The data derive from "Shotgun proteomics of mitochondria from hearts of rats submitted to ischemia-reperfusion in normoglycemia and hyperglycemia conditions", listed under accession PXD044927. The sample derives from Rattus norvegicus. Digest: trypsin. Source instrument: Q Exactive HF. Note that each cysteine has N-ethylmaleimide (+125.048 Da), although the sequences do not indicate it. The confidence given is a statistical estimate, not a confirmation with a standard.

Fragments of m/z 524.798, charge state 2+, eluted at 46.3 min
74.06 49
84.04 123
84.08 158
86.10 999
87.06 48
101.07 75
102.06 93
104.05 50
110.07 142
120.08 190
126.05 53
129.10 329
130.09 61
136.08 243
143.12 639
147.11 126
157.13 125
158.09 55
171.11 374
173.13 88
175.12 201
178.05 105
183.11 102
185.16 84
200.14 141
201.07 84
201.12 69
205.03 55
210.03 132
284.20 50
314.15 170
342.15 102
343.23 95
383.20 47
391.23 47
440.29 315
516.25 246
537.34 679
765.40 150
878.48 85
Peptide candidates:
1. AVLCPPPVK (0.99)
Mods: only the fixed ones | Molecular formula: C49H81N11O12S | Share of listed intensity explained: 63% | Cleavages seen: 6 of 8 | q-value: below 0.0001 | Order not shown by the fragments: A1-V2, P7-V8
Ions assigned:
74.06 49 ?
84.04 123 ?
84.08 158 immonium K-NH3
86.10 999 immonium L/I
87.06 48 ?
101.07 75 ?
102.06 93 ?
104.05 50 ?
110.07 142 ?
120.08 190 ?
126.05 53 ?
129.10 329 y1-H2O
130.09 61 y1-NH3
136.08 243 ?
143.12 639 a2
147.11 126 y1
157.13 125 ?
158.09 55 ?
171.11 374 b2
173.13 88 ?
175.12 201 ?
178.05 105 ?
183.11 102 ?
185.16 84 ?
200.14 141 ?
201.07 84 ?
201.12 69 ?
205.03 55 ?
210.03 132 ?
284.20 50 b3
314.15 170 internal LC-CO
342.15 102 internal LC
343.23 95 y3
383.20 47 y6^2+
391.23 47 internal PPPV
440.29 315 y4
516.25 246 ?
537.34 679 y5
765.40 150 y6
878.48 85 y7